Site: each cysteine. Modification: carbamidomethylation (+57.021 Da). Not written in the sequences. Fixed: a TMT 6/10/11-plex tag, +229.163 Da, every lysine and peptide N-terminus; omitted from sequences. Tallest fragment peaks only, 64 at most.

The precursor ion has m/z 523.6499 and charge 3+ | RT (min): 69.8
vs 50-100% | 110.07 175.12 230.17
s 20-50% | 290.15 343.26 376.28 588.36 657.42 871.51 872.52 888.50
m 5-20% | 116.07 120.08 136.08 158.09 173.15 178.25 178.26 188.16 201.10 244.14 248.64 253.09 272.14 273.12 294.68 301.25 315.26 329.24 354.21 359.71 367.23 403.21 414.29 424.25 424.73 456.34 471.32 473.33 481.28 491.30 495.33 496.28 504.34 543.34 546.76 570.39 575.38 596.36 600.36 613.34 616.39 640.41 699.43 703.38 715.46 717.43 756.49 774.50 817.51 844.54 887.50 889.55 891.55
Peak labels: 376.28 [y1], 473.33 [y2], 600.36 [b4], 699.43 [b5], 110.07 [Imm-H], 230.17 [tag ion]
What it could be:
1. EGAIVLM[+15.9949]HPK [60%]

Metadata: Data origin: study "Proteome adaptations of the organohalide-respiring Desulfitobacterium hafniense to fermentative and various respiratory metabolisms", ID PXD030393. Sample organism: Desulfitobacterium hafniense DCB-2. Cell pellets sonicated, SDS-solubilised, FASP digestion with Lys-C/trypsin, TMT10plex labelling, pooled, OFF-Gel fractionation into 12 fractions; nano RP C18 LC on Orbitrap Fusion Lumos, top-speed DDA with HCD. The sample: strain: DCB-2; material: cells; extract: OFF-Gel peptide fraction; fraction: 09. The protein sample was treated with trypsin for digestion. Run on Orbitrap Fusion Lumos, fragmented with HCD.